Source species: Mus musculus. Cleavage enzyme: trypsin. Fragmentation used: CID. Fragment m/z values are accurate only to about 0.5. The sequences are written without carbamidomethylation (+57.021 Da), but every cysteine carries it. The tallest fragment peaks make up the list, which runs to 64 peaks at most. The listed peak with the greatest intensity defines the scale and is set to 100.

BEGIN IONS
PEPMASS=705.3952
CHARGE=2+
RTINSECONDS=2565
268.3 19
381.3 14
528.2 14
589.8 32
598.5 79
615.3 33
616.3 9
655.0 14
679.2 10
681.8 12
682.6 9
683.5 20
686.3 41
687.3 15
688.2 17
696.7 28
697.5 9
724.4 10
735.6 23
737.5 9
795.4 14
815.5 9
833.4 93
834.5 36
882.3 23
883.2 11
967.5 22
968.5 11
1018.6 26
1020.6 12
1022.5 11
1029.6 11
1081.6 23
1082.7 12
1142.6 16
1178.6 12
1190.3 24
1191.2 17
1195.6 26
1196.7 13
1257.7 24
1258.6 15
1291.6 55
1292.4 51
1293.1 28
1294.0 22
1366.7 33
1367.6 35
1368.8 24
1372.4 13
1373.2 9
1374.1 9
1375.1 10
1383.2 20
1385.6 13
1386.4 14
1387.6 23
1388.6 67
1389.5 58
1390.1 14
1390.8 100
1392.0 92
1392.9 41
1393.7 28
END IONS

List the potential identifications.
TLNNK[+6.0201]FASFIDK[+6.0201] - high, 99%

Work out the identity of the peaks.
268.3 y(2) | 381.3 y(3) | 528.2 y(4) | 615.3 y(5) | 686.3 y(6) | 833.4 y(7) | 967.5 y(8) | 1081.6 y(9) | 1195.6 y(10) | 598.5 y(10)²⁺ | 655.0 y(11)²⁺ | 724.4 b(6) | 795.4 b(7) | 882.3 b(8) | 1029.6 b(9) | 1142.6 b(10) | 1257.7 b(11) | 1178.6 y(10)-NH3 | 616.3 y(5) isotope | 687.3 y(6) isotope | 834.5 y(7) isotope | 883.2 b(8) isotope | 968.5 y(8) isotope | 1082.7 y(9) isotope | 1196.7 y(10) isotope | 1258.6 b(11) isotope

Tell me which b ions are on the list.
b6, b7, b8, b9, b10 and b11.

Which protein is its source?
Keratin, type II cytoskeletal 75 (Krt75, Q8BGZ7), residues 156 to 167; the same sequence is also encoded elsewhere (other genes: 16).

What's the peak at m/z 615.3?
m/z 615.3: y(5), the last 5 residues (SFIDK), charge 1+.

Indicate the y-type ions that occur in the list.
y2, y3, y4, y5, y6, y7, y8, y9, y10 and y11.